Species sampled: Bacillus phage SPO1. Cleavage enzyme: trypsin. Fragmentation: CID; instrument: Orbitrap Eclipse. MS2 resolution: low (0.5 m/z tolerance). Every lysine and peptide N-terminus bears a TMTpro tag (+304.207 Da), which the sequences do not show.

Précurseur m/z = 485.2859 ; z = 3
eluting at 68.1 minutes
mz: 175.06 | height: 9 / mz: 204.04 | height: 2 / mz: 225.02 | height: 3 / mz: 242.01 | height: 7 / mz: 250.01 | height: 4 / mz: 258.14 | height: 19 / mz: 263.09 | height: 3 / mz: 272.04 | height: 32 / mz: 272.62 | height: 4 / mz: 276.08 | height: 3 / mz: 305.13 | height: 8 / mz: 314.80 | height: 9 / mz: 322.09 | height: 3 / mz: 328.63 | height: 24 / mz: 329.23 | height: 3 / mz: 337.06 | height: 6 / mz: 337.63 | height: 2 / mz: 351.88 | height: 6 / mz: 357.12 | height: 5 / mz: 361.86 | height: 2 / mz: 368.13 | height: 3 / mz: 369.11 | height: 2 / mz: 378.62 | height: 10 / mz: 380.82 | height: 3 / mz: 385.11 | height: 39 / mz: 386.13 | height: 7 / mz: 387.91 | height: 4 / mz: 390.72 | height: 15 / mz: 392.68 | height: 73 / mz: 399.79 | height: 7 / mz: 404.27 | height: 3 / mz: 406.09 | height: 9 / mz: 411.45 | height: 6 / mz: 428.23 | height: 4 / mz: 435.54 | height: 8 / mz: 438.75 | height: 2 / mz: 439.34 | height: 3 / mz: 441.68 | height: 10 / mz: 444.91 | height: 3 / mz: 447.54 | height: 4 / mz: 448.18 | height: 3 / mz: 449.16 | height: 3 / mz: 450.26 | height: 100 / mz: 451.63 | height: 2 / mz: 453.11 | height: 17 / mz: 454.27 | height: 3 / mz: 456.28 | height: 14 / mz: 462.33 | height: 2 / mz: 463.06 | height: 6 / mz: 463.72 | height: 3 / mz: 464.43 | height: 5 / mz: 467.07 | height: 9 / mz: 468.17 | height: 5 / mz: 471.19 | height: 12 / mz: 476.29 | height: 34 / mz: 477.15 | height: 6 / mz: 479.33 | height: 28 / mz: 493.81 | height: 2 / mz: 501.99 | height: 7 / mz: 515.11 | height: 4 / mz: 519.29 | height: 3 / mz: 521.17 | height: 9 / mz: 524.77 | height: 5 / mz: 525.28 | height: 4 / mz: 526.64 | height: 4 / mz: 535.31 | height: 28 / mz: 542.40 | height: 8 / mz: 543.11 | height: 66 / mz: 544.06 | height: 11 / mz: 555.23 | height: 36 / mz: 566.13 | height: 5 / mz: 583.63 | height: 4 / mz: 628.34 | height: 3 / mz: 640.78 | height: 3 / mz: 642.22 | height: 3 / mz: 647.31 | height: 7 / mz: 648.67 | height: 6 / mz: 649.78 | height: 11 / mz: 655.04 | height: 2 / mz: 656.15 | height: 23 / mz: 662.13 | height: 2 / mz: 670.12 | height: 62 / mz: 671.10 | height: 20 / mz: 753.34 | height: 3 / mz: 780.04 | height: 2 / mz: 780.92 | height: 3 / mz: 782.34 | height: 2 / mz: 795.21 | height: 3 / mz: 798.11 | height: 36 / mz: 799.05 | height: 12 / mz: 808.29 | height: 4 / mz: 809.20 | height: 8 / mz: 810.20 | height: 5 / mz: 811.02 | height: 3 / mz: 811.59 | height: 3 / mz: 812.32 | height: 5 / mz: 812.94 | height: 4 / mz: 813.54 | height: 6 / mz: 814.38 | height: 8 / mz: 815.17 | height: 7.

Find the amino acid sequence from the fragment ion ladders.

With a charge of 3+, the precursor at m/z 485.2859 amounts to 1452.836 Da as a neutral molecule.

Here is the y series, read from the C-terminus and starting from water plus a proton (19.018):
y1 175.06: +156.04 = R
y3 385.11: +210.05 = a mass that would fit L/I + P
y5 555.23: +170.12 = a mass that would fit A + V, or G + L/I
y6 670.12: +114.89 = D
y7 798.11: +127.99 = Q
Between the last y ion and the whole peptide (MH+): 655.73 = unidentified residues

b ladder, starting at 1.007 for a proton, read from the N-terminus:
b1 406.09: +405.08 = T with the terminal +304.21
b2 543.11: +137.02 = H
b3 656.15: +113.04 = L/I

So far the sequence reads THLQD<gap 170.12><gap 210.05>R, with masses in place of the unread parts. L stands for leucine or isoleucine, which have the same mass.

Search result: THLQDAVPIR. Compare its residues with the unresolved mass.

The gap of 170.12 is AV, calculated 170.106.
The gap of 210.05 is PI, calculated 210.137.
The whole peptide comes to 1452.837 Da, against 1452.836 measured.

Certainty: 98%
Matched peaks: 175.06 [y1]; 272.04 [b2++]; 328.63 [b3++]; 385.11 [y3]; 386.13 [y3 M+1]; 390.72 [y7-H2O++]; 392.68 [b4++]; 406.09 [b1]; 450.26 [b5++]; 456.28 [y8++]; 467.07 [y4-NH3]; 479.33 [precursor-H2O+++]; 535.31 [b7++]; 543.11 [b2]; 544.06 [b2 M+1]; 555.23 [y5]; 656.15 [b3]; 670.12 [y6]; 671.10 [y6 M+1]; 798.11 [y7]; 799.05 [y7 M+1]